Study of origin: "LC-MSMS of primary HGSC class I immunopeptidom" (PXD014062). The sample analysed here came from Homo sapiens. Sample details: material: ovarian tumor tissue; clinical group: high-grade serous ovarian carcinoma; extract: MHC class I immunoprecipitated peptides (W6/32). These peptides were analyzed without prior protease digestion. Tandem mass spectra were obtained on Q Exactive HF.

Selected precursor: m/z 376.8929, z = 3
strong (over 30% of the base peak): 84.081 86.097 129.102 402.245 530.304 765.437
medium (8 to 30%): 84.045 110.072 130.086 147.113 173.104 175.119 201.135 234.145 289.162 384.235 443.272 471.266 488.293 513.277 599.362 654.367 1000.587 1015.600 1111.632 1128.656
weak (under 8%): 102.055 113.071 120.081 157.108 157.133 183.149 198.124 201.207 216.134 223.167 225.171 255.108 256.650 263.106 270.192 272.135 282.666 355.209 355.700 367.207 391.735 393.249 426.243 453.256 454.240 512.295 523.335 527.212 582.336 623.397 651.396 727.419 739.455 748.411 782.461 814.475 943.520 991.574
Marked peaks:
ion	m/z
y1	175.12
y2	289.16
y3	402.25
y4	530.30
b2	270.19
b3	384.24
b4	471.27
b5	599.36
b6	727.42
y1-H2O	157.11
y2-NH3	272.14
y4-H2O	512.30
y4-NH3	513.28
b3-NH3	367.21
b4-H2O	453.26
b4-NH3	454.24
b5-NH3	582.34
b6-H2O++	355.21
b6-NH3++	355.70
a4	443.27
prec	1128.66
immonium Q-NH3	84.05
immonium K-NH3	84.08
immonium L/I	86.10
Putative peptide: RLNSKQLNR (0.99)
PTMs: none
Chemical formula: C46H85N19O14
Monoisotopic mass: 1127.6523 Da
Share of listed intensity explained: 53%
Protein: Testis-expressed protein 10 (TEX10, Q9NXF1)
Taxon: Homo sapiens
Precursor neutral mass: 1127.657 Da